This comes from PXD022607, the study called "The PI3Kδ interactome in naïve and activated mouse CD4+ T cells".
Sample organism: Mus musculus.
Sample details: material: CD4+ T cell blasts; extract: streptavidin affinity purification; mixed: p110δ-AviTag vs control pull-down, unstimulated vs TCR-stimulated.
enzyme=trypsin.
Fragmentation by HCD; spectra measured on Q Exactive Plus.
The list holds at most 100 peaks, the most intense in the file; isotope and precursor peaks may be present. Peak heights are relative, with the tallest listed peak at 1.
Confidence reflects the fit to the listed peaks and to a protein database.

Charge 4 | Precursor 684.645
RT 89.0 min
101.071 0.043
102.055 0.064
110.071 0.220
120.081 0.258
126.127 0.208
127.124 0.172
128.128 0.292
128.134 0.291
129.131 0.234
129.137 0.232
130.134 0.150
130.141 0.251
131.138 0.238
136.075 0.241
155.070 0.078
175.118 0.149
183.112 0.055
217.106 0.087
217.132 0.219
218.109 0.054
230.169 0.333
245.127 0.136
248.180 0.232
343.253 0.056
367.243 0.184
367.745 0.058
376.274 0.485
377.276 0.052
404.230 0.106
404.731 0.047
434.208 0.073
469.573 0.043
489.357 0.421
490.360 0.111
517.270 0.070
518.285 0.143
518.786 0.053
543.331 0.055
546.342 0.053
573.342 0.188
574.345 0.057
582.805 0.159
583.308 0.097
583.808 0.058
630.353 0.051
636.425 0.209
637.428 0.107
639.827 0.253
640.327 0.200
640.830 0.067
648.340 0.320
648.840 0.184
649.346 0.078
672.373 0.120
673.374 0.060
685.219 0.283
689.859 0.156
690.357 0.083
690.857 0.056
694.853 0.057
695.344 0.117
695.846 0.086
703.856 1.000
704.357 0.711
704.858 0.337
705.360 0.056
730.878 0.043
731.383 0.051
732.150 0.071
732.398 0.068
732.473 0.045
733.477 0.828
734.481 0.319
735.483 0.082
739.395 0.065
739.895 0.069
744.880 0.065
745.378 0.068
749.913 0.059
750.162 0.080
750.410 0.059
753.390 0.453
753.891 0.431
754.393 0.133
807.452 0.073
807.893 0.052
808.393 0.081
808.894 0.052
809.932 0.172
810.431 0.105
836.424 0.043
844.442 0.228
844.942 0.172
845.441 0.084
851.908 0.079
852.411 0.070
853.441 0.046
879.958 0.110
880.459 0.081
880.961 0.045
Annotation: 376.274 -> y1; 489.357 -> y2; 636.425 -> y3; 733.477 -> y4; 367.243 -> y4 2+; 343.253 -> b1; 573.342 -> b3; 807.452 -> b5; 404.230 -> b5 2+; 518.285 -> b7 2+; 582.805 -> b8 2+; 639.827 -> b9 2+; 703.856 -> b10 2+; 753.390 -> b11 2+; 809.932 -> b12 2+; 853.441 -> b13 2+; 694.853 -> b10-H2O 2+; 695.344 -> b10-NH3 2+; 744.880 -> b11-NH3 2+; 844.442 -> b13-H2O 2+; 879.958 -> b14-H2O 2+; 217.132 -> internal PF-CO; 245.127 -> internal PF; 101.071 -> Q immonium; 102.055 -> E immonium; 110.071 -> H immonium; 120.081 -> F immonium; 230.169 -> whole tag; 126.127 -> tag reporter; 127.124 -> tag reporter; 128.128 -> tag reporter; 128.134 -> tag reporter; 129.131 -> tag reporter; 129.137 -> tag reporter; 130.134 -> tag reporter; 130.141 -> tag reporter; 131.138 -> tag reporter; 367.745 -> y4 2+ 13C; 377.276 -> y1 13C; 404.731 -> b5 2+ 13C; 490.360 -> y2 13C; 518.786 -> b7 2+ 13C; 574.345 -> b3 13C; 583.308 -> b8 2+ 13C; 583.808 -> b8 2+ 13C2; 637.428 -> y3 13C; 640.327 -> b9 2+ 13C; 640.830 -> b9 2+ 13C2; 695.846 -> b10-NH3 2+ 13C; 704.357 -> b10 2+ 13C; 704.858 -> b10 2+ 13C2; 705.360 -> b10 2+ 13C3; 734.481 -> y4 13C; 735.483 -> y4 13C2; 745.378 -> b11-NH3 2+ 13C; 753.891 -> b11 2+ 13C; 754.393 -> b11 2+ 13C2; 810.431 -> b12 2+ 13C; 844.942 -> b13-H2O 2+ 13C; 845.441 -> b13-H2O 2+ 13C2; 880.459 -> b14-H2O 2+ 13C; 880.961 -> b14-H2O 2+ 13C2
Likeliest peptide: (+229.16)-LTEPHLDENQVLSALLPFLK(+229.16)
Confidence in the match: 99%
Alternative assignments: none
PTMs: a TMT 6/10/11-plex tag on the N-terminus and a TMT 6/10/11-plex tag on K20 | Calculated mass: 2734.5675 Da | Matched intensity: 78% | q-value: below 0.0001 | From protein: E3 ubiquitin-protein ligase RNF213 (Rnf213, E9Q555) | Location: 1987-2006 | Precursor neutral mass: 2734.551 Da